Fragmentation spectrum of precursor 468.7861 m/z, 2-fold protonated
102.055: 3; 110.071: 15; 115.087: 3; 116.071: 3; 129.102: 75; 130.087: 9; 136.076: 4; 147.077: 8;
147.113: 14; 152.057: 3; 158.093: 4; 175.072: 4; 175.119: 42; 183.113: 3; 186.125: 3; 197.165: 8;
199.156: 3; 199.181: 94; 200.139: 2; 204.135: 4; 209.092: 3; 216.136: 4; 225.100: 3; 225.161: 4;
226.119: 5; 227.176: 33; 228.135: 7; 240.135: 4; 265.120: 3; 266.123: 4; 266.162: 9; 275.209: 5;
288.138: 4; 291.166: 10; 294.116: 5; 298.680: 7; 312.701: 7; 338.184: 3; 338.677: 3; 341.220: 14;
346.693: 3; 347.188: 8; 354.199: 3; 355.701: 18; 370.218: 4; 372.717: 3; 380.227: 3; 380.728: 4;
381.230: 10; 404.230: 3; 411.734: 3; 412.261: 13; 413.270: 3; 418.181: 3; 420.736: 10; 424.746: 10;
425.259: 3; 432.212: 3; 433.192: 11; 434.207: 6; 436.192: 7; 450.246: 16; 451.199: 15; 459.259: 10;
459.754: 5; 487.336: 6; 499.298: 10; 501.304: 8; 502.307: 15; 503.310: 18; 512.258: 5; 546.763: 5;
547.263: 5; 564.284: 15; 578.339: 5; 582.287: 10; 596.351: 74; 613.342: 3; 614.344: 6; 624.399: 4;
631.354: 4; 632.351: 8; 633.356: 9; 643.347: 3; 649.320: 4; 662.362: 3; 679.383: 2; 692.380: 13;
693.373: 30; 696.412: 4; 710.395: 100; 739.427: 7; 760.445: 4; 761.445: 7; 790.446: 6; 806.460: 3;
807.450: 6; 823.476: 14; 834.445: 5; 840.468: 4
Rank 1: LINPSHKK - secure
Mods: none | Molecular formula: C42H73N13O11 | Backbone bonds with an ion: 7 of 7 | Source protein: site-specific DNA-methyltransferase (adenine-specific) (Amuc_1915, B2UNL2) | Precursor neutral mass: 935.558 Da
Explained peaks:
immonium H	110.071
y1-H2O	129.102
y1-NH3	130.087
y1	147.113
a2	199.181
int. IN-CO	200.139
int. SH	225.100
b2	227.176
int. IN	228.135
int. HK	266.162
y2	275.209
y5^2+	298.680
b3	341.220
y6-H2O^2+	346.693
y6-NH3^2+	347.188
y6^2+	355.701
y3	412.261
int. NPSH	436.192
int. PSHK	450.246
y4	499.298
y5-H2O	578.339
y5	596.351
b6	662.362
y6-H2O	692.380
y6-NH3	693.373
y6	710.395
y7-NH3	806.460
y7	823.476

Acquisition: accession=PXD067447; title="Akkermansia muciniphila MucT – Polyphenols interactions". The analysed material came from Akkermansia muciniphila ATCC BAA-835. Sample conditions: strain: MucT (ATCC BAA-835); material: cells; medium: basal medium; treatment: vehicle control; time: 12 h. The proteins underwent trypsin digestion. Instrument and fragmentation method: Orbitrap Exploris 480, HCD.